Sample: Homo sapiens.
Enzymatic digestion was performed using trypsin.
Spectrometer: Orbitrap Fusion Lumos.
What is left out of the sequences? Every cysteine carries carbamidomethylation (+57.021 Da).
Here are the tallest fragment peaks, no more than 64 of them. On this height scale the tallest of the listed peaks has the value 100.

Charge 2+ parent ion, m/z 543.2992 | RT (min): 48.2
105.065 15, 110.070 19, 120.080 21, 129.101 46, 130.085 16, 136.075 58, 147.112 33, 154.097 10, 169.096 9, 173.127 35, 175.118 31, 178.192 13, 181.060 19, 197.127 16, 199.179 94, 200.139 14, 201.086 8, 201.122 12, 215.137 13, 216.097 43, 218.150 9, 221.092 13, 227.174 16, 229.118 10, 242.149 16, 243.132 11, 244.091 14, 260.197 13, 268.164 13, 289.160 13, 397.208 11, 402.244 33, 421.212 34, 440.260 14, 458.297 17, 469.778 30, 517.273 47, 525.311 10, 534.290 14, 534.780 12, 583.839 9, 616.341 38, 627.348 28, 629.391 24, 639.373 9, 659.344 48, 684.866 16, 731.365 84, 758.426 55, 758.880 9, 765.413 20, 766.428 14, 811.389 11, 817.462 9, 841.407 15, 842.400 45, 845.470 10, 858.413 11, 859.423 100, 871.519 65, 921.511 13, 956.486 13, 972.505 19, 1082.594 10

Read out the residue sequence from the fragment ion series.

In neutral form, the 2+ precursor at m/z 543.2992 has a mass of 1084.584 Da.

From the C-terminus, the y series, with water plus one proton (19.018) as its origin:
y1 175.118: +156.100 = R
y2 289.160: +114.042 = N
y3 402.244: +113.084 = L/I
y4 517.273: +115.029 = D
y5 616.341: +99.068 = V
y6 731.365: +115.024 = D
y7 859.423: +128.058 = Q
y8 972.505: +113.082 = L/I
Step from the last y ion to MH+: 113.09 = L/I

Answer: the peptide is LLQDVDINR, with calculated mass 1084.588 Da. Caveat: nothing in these steps tells L from I.

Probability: 0.99
Assigned peaks:
ion	m/z
y1+	175.118
y2+	289.160
y3+	402.244
y4+	517.273
y5+	616.341
y6+	731.365
y7+	859.423
y8+	972.505
b2+	227.174
y7-H2O+	841.407
y7-NH3+	842.400
y7-H2O++	421.212
a2+	199.179
precursor-H2O++	534.290
precursor-NH3++	534.780